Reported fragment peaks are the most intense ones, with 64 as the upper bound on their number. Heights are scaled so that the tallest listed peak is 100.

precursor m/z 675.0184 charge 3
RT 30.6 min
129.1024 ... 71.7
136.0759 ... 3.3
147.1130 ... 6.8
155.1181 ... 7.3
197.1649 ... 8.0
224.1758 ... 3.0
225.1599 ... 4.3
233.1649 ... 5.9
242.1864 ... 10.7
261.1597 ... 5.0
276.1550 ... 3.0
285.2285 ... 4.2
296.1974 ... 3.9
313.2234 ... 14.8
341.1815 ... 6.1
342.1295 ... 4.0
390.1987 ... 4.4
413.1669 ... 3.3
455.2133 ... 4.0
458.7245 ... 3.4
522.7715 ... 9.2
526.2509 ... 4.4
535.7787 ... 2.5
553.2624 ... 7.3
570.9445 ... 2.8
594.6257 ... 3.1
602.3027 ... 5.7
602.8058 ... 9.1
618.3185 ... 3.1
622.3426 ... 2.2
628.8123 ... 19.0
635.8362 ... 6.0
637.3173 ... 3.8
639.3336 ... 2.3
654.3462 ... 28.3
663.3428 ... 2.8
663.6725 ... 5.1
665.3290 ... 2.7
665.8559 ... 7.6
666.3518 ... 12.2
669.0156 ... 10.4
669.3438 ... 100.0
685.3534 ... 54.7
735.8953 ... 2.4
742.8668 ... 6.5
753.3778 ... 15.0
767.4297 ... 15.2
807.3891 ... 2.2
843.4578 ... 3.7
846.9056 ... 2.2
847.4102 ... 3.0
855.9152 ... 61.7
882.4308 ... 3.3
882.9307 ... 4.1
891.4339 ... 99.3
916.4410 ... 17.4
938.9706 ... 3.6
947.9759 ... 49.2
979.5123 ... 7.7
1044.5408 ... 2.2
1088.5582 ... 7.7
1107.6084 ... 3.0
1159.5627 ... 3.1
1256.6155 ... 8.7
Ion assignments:
- 129.1024: y1-H2O
- 136.0759: immonium Y
- 147.1130: y1
- 224.1758: b2-H2O
- 225.1599: b2-NH3
- 242.1864: b2
- 261.1597: b5-H2O++
- 276.1550: y2
- 285.2285: a3
- 296.1974: b3-NH3
- 313.2234: b3
- 341.1815: int(PDK)
- 342.1295: int(PED)
- 390.1987: y3
- 413.1669: int(APED)
- 455.2133: int(PEDL)
- 458.7245: y7++
- 522.7715: y8++
- 553.2624: y4
- 570.9445: y14+++
- 594.6257: y15+++
- 628.8123: y10++
- 635.8362: b11++
- 637.3173: b6-NH3
- 654.3462: b6
- 666.3518: y5
- 669.0156: prec-H2O+++
- 669.3438: prec-NH3+++
- 685.3534: y11++
- 735.8953: b13++
- 742.8668: y12++
- 753.3778: y6
- 767.4297: b7
- 807.3891: y13++
- 846.9056: y14-H2O++
- 847.4102: y14-NH3++
- 855.9152: y14++
- 882.4308: y15-H2O++
- 882.9307: y15-H2O++ M+1
- 891.4339: y15++
- 916.4410: y7
- 938.9706: b16++
- 947.9759: y16++
- 979.5123: b9
- 1044.5408: y8
- 1107.6084: b10
- 1159.5627: y9
- 1256.6155: y10
Ranking:
1. KIAPEDLPDKYSIYNEK - 99%
PTMs: none; Molecular formula: C92H143N21O30; Share of listed intensity explained: 90%; Cleavages seen: 16 of 16; Measured neutral mass: 2022.033 Da; Order not shown by the fragments: none

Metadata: Experimental condition: run type: standard. Fragmentation: HCD. Sample: chemically synthesised peptides.